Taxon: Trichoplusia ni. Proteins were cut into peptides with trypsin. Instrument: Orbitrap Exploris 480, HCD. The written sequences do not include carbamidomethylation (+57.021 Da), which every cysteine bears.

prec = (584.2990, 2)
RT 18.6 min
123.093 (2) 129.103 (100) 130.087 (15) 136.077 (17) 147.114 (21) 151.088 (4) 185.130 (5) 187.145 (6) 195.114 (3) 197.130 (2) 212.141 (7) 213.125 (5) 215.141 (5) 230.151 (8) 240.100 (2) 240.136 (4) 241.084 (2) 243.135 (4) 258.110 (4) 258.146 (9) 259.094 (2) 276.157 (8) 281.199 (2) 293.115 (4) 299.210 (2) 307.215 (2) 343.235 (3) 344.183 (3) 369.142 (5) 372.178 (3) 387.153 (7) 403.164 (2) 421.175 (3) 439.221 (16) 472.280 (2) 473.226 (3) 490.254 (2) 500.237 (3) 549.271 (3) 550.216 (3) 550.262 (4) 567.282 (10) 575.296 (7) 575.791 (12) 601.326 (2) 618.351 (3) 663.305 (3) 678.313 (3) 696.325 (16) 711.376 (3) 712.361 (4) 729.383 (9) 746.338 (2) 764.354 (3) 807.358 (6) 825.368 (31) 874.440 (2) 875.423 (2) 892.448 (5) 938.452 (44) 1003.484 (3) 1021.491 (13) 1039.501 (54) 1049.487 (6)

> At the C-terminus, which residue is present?
The residue is lysine (K).

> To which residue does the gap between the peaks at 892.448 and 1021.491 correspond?
With a residue mass of 129.043, glutamate (E) matches the gap of 129.043.

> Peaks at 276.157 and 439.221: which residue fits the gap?
The residue mass of tyrosine (Y) is 163.063, which matches the gap of 163.064.

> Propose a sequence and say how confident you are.
KTIEEQYEK
Confidence in the match: 99%
Other candidates: none found

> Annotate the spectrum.
129.103: y1-H2O
1039.501: y8
938.452: y7
825.368: y6
147.114: y1
136.077: imm. Y
439.221: y3
696.325: y5
130.087: y1-NH3
1021.491: b8
575.791: precursor-NH3²⁺
567.282: y4
258.146: y2-H2O
729.383: b6
230.151: b2
276.157: y2
575.296: precursor-H2O²⁺
212.141: b2-H2O
387.153: internal-EEQ
187.145: internal-TI-CO
807.358: y6-H2O
892.448: b7
369.142: internal-EEQ-H2O
213.125: b2-NH3
215.141: internal-TI
258.110: internal-EQ
293.115: internal-YE
243.135: internal-IE
712.361: b6-NH3
678.313: y5-H2O
421.175: internal-EQY
500.237: internal-IEEQ
711.376: b6-H2O
343.235: b3
549.271: y4-H2O
473.226: internal-TIEE
372.178: internal-IEE
344.183: internal-TIE
1003.484: b8-H2O
550.216: internal-EEQY
601.326: b5
241.084: internal-EE-H2O
472.280: b4
403.164: internal-EQY-H2O
197.130: internal-TI-H2O
875.423: b7-NH3
874.440: b7-H2O
259.094: internal-EE
240.100: internal-EQ-H2O

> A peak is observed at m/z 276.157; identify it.
The signal at m/z 276.157 is annotated y2: the last 2 residues (EK), charge 1+.

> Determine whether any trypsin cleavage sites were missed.
1 found, after K1.

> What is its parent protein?
Unconventional myosin-Va isoform X1 (LOC113499869, A0A7E5W6V9), residues 1012 to 1020.